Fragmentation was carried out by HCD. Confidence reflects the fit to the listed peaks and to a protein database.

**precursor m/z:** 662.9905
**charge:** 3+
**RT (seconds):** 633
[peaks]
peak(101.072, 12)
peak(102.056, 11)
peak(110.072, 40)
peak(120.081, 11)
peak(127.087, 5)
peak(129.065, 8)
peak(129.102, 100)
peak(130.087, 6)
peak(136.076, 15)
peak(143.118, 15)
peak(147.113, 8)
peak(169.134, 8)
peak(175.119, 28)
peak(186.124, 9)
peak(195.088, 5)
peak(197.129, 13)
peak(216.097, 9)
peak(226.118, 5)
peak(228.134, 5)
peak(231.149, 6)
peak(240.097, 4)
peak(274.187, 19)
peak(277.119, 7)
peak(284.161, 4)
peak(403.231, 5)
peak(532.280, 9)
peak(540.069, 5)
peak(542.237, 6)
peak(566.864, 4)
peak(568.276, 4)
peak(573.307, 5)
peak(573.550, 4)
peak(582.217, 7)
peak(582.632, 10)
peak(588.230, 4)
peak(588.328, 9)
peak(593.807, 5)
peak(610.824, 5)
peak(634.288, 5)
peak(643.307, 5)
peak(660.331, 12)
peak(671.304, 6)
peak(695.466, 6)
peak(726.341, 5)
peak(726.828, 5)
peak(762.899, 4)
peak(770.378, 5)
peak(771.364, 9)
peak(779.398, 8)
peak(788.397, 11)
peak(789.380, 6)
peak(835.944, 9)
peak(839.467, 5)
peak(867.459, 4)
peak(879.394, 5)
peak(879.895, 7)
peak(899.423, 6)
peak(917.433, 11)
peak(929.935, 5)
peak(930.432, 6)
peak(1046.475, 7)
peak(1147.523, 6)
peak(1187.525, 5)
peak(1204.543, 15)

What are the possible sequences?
{"KFELQHGTEEQQEEVR": "99%"}

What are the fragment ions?
110.072 = Imm-H, 175.119 = y1+, 274.187 = y2+, 1204.543 = y10+, 101.072 = Imm-Q, 660.331 = y5+, 120.081 = Imm-F, 788.397 = y6+, 102.056 = Imm-E, 917.433 = y7+, 771.364 = y6-NH3+, 1046.475 = y8+, 930.432 = y15++ 13C, 671.304 = y11++, 1147.523 = y9+, 899.423 = y7-H2O+, 643.307 = y5-NH3+, 929.935 = y15++, 403.231 = y3+, 726.828 = y12-NH3++, 1187.525 = y10-NH3+, 770.378 = y6-H2O+

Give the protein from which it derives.
Pre-mRNA-processing factor 6 (PRPF6, O94906), residues 883 to 898.

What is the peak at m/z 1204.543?
The peak at m/z 1204.543 is assigned to y10+, which represents the last 10 residues (GTEEQQEEVR), charge 1+.

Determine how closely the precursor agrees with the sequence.
Error in ppm: +2.7 (calculated m/z 662.9887).

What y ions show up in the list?
y1, y2, y3, y5, y6, y7, y8, y9, y10, y11 and y15.